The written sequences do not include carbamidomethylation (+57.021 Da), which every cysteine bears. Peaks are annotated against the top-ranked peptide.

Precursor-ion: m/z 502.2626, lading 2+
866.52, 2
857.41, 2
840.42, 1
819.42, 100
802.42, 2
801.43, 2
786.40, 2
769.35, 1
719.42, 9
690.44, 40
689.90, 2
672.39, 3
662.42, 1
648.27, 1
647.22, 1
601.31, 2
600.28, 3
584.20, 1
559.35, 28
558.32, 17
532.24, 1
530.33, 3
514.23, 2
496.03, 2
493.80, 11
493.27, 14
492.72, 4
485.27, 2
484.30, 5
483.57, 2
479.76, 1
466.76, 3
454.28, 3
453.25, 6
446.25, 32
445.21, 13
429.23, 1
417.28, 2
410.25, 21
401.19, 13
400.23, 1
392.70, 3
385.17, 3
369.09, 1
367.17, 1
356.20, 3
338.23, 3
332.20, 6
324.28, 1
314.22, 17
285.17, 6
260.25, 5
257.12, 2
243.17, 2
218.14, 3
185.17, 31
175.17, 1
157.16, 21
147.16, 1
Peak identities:
| m/z | ion |
|---|---|
| 147.16 | y1 |
| 157.16 | a2 |
| 185.17 | b2 |
| 218.14 | y2 |
| 314.22 | b3 |
| 332.20 | y3 |
| 401.19 | y7-H2O(2+) |
| 410.25 | y7(2+) |
| 417.28 | a4 |
| 445.21 | b4 |
| 446.25 | y4 |
| 466.76 | y8(2+) |
| 493.27 | p-H2O(2+) |
| 530.33 | a5 |
| 558.32 | b5 |
| 559.35 | y5 |
| 672.39 | b6 |
| 690.44 | y6 |
| 786.40 | b7 |
| 801.43 | y7-H2O |
| 819.42 | y7 |
| 857.41 | b8 |
Peptide candidates:
  AIEMLNNAK (prob. 99%)
Modifications: none
Chemical formula: C42H74N12O14S
Calculated mass: 1002.5168 Da
Precursor error: -6.1 ppm
Bond coverage: 8 of 8
Source protein: DUF6815 domain-containing protein (AB1Y20_002247, A0AB34J8L2)
Organism: Prymnesium parvum
Order not fixed by the main ion series: none

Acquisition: Source species: Prymnesium parvum. Recorded for this sample: strain: 12B1; material: lyophilized cell pellet; extract: tryptic peptides (urea/SDS lysate). The sample was digested using trypsin. The spectra come from Orbitrap Fusion, and fragmentation was by CID. MS2 resolution: low (0.5 m/z tolerance).